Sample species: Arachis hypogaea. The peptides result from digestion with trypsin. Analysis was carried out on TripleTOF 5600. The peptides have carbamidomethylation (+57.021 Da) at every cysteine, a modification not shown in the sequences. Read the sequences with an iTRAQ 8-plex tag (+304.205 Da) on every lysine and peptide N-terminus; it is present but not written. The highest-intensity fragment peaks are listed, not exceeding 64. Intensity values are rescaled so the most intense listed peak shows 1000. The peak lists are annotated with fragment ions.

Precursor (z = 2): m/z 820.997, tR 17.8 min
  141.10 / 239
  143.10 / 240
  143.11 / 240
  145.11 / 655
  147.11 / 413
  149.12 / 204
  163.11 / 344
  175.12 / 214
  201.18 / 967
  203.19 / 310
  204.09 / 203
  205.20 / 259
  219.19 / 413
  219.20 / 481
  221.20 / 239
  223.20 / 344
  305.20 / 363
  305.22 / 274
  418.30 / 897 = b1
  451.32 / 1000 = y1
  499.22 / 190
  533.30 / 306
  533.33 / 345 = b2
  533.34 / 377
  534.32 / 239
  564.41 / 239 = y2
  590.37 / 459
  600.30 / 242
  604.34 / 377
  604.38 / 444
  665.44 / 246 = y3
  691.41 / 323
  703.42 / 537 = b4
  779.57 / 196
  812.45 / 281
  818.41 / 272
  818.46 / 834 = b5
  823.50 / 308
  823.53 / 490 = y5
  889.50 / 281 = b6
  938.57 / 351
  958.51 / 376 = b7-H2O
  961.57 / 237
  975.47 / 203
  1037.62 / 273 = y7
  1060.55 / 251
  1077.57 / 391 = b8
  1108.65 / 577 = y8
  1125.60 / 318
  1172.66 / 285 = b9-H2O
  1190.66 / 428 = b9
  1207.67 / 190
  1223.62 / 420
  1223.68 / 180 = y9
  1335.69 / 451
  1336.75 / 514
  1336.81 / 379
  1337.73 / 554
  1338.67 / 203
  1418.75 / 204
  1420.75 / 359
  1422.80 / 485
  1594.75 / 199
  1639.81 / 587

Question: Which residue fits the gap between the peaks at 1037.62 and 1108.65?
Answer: The separation is 71.03, consistent with alanine (A) at residue mass 71.04.

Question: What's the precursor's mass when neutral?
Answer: 1639.979 Da; that is (m/z − 1.00728) times 2.

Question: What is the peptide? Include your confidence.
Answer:
#1 IDAVDASTIK (99%)

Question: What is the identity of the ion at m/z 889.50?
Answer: The peak at m/z 889.50 comes from b6, that is, the first 6 residues (IDAVDA), charge 1+.

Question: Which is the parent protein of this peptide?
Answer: mitochondrial processing peptidase (Ahy_A07g036377, A0A445CG04), residues 483 to 492 (shared; other genes: 1).

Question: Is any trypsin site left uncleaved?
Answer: Count: 0.